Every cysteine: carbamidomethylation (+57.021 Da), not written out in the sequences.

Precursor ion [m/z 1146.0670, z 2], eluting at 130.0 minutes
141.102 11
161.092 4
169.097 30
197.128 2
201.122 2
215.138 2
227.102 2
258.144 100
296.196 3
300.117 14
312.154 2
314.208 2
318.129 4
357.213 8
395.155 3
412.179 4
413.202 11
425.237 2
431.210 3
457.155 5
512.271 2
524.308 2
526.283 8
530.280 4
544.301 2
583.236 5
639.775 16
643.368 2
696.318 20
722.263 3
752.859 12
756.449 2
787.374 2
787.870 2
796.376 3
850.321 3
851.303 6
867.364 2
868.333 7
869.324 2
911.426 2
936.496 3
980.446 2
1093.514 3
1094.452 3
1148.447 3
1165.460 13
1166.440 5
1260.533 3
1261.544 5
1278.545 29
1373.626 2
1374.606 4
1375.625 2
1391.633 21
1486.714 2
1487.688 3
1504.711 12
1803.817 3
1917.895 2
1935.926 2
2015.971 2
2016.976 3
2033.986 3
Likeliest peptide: QGPEPDDEPEAILISETLVPAA
Conf.: probable, 90%
Modified residues: none | Molecular formula: C100H159N23O38 | Monoisotopic mass: 2290.1216 Da | Intensity explained: 72% | Cleavages seen: 9 of 21
Peak identities:
y2	161.092
y3	258.144
y4	357.213
b4	412.179
b8	868.333
b11	1165.460
b12	1278.545
b13	1391.633
b14	1504.711
b19	2033.986
b4-17	395.155
b7-17	722.263
b8-18	850.321
b8-17	851.303
b12-18	1260.533
b13-18	1373.626
b13-17	1374.606
b14-18	1486.714
b14-17	1487.688
b17-18	1803.817
b18-17	1917.895
b19-18	2015.971
b19-17	2016.976
int. PA-28	141.102
int. PA	169.097
int. VP	197.128
int. IS	201.122
int. TL	215.138
int. PE	227.102
int. LIS-18	296.196
int. SET-18	300.117
int. LIS	314.208
int. SET	318.129
int. ISET	431.210
int. EPDD	457.155
int. PEAIL	524.308
b12-18 iso1	1261.544

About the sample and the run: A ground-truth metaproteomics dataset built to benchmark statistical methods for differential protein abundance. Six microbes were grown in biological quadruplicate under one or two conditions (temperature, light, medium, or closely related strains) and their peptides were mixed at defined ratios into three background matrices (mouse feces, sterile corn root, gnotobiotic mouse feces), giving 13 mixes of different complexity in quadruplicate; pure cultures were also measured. The digesting enzyme was trypsin. Data were collected with HCD fragmentation on Orbitrap Exploris 480.